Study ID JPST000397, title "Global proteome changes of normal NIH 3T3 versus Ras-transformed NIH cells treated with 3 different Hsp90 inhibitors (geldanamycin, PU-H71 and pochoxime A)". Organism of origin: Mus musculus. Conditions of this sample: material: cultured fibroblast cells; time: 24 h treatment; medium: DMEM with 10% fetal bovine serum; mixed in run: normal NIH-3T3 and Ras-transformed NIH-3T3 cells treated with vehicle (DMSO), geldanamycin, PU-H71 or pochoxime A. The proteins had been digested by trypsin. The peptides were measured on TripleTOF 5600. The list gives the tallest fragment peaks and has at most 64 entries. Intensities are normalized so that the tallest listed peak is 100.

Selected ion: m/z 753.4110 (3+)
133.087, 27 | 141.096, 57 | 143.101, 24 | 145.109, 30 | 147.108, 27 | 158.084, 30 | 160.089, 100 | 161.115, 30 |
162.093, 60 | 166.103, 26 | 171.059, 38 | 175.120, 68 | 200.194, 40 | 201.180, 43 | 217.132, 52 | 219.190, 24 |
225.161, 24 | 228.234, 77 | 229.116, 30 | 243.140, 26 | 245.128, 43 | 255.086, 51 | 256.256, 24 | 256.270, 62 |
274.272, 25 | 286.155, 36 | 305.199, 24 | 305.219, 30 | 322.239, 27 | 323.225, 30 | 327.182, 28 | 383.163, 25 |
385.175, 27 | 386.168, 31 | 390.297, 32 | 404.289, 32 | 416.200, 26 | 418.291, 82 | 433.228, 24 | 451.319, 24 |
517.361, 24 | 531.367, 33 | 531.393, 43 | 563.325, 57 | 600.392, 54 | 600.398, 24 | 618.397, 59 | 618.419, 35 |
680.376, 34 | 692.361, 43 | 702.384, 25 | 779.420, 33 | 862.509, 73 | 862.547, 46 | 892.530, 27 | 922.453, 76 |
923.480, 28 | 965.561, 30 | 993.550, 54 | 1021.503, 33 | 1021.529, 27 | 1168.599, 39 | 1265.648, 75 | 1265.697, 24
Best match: (itraq8)-LLSPFMPFVTEELFQR - 0.99
PTMs: an iTRAQ 8-plex tag on the N-terminus
Formula: C100[13C]7H164N23[15N]O27S
Mass error: -0.5 ppm
Organism: Mus musculus
Neutral mass: 2257.211 Da
Order taken from the database: L2-S3, P4-F5, T10-E11, L13-Q15
Peak labels:
m/z 175.120: y1
m/z 286.155: y2-NH3
m/z 390.297: a1
m/z 418.291: b1
m/z 433.228: y3-NH3
m/z 563.325: y4
m/z 600.398: b3-H2O
m/z 618.419: b3
m/z 692.361: y5
m/z 862.547: b5
m/z 922.453: y7
m/z 1021.529: y8
m/z 1168.599: y9
m/z 1265.648: y10